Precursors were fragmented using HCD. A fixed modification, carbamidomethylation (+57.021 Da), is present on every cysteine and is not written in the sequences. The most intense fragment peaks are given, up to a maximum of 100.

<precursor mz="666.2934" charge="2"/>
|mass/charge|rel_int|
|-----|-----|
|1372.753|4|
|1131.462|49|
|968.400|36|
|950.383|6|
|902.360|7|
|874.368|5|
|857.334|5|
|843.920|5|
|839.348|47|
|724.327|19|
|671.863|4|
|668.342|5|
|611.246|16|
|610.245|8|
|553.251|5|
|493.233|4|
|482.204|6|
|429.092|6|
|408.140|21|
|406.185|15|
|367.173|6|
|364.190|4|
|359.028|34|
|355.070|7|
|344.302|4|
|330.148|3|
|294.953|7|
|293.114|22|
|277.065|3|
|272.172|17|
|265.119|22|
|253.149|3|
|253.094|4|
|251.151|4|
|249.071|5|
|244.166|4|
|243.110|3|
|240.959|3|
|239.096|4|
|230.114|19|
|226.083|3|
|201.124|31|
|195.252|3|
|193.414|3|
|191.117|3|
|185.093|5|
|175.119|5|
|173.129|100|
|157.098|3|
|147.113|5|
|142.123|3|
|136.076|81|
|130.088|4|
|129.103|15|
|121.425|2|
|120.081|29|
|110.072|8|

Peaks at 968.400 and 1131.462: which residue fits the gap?
The match is tyrosine (Y): gap 163.062, residue mass 163.063.

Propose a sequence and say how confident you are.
{"SLYEDLEDHPN": "99%"}

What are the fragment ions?
173.129 is a2+ | 136.076 is Y immonium | 1131.462 is y9+ | 839.348 is y7+ | 968.400 is y8+ | 201.124 is b2+ | 265.119 is internal-YE-CO | 293.114 is internal-YE | 408.140 is internal-YED | 724.327 is y6+ | 230.114 is y2+ | 611.246 is y5+ | 110.072 is H immonium | 367.173 is y3+ | 950.383 is y8-H2O+ | 482.204 is y4+ | 253.094 is internal-DH | 493.233 is b4+ | 364.190 is b3+

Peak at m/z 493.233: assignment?
The peak at m/z 493.233 belongs to b4+, i.e. the first 4 residues (SLYE), charge 1+.

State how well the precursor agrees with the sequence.
Since the calculated m/z is 666.2911, the error works out to +3.4 ppm.

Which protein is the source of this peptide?
von Hippel-Lindau disease tumor suppressor (VHL, P40337), residues 183 to 193.

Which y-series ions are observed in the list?
y2, y3, y4, y5, y6, y7, y8 and y9.